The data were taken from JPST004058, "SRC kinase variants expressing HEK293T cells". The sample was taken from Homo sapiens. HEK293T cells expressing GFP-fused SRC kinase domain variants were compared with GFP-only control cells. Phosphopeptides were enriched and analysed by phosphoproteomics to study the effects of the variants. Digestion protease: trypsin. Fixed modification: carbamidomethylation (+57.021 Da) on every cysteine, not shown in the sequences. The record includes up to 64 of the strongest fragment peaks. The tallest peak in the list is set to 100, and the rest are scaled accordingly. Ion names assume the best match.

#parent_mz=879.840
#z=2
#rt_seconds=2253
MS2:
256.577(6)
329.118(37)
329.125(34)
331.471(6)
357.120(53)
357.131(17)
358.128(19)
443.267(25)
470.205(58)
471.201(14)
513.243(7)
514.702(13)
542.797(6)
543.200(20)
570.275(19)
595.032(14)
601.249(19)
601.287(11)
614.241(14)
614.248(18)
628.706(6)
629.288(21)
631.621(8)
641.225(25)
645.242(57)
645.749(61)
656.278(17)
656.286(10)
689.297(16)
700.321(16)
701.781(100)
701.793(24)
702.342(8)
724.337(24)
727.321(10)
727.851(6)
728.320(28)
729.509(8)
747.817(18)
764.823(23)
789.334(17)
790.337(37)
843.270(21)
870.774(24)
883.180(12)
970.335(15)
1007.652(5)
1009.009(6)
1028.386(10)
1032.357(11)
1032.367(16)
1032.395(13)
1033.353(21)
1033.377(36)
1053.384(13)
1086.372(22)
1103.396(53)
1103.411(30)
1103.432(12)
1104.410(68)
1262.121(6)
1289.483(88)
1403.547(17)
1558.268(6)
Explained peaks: 601.249 is y5 | 789.334 is y7 | 1032.367 is y8 | 1103.411 is y9 | 1289.483 is y10 | 645.242 is y10++ | 701.793 is y11++ | 357.120 is b2 | 470.205 is b3 | 656.286 is b4 | 727.321 is b5 | 970.335 is b6 | 1086.372 is y9-NH3 | 543.200 is y9-H2O++ | 1053.384 is b7-H2O | 329.125 is a2 | 614.241 is internal LWAY[Phospho] | 645.749 is y10++ iso1
Likeliest peptide: Y[Phospho]LLWAY[Phospho]TSSHDDK - almost certain, 99%
Mods: phosphorylation on Y1 and phosphorylation on Y6 | Molecular formula: C74H105N17O29P2 | Share of listed intensity explained: 39% | Bonds covered: 6 of 12 | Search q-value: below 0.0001 | From protein: UPF0711 protein C18orf21 (C18orf21, Q32NC0) | Protein positions: 24-36 | Observed mass: 1757.665 Da | Order taken from the database: Y1-L2, T7-S8, S9-K13